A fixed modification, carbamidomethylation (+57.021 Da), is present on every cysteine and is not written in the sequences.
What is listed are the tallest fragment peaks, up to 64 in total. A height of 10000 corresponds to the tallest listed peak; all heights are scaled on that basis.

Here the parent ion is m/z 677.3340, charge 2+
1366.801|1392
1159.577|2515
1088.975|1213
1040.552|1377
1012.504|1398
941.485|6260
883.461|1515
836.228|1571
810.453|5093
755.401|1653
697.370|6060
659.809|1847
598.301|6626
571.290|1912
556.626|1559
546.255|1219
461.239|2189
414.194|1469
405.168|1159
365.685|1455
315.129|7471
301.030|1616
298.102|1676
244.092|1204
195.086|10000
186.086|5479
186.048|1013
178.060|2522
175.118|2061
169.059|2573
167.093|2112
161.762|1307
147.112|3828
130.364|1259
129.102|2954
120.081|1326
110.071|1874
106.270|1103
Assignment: GHFEQALSAHTR
Probability correct: 99%
Other contenders: nothing close
Mods: none
Chemical formula: C58H88N20O18
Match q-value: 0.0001
Source protein: Uncharacterized protein (NITMOv2_3097, A0A0K2GEW9)
Species: Nitrospira moscoviensis
Ions assigned: 110.071 -> imm H | 120.081 -> imm F | 167.093 -> a2 | 175.118 -> y1 | 195.086 -> b2 | 571.290 -> y5 | 883.461 -> y8 | 1012.504 -> y9 | 1159.577 -> y10
Further peaks fit a co-eluting peptide: ANEVMLVHTQGR, 2+, precursor 677.84. Ions: 186.086 -> b2 | 315.129 -> b3 | 414.194 -> b4 | 598.301 -> y5 | 697.370 -> y6 | 810.453 -> y7 | 941.485 -> y8 | 1040.552 -> y9

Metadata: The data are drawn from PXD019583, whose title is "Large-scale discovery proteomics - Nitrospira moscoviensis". Sample organism: Nitrospira moscoviensis. Experimental condition: run type: fraction series; strain: M-1; genome: NZ_CP011801.1; material: cells; medium: NOB mineral salts medium with nitrite; setting: membrane bioreactor, steady state; extract: soluble protein fraction, high pH reversed-phase fractionated; fraction: high pH fraction 4. Cleaved with trypsin. The mass spectrometer used for acquisition was Q Exactive.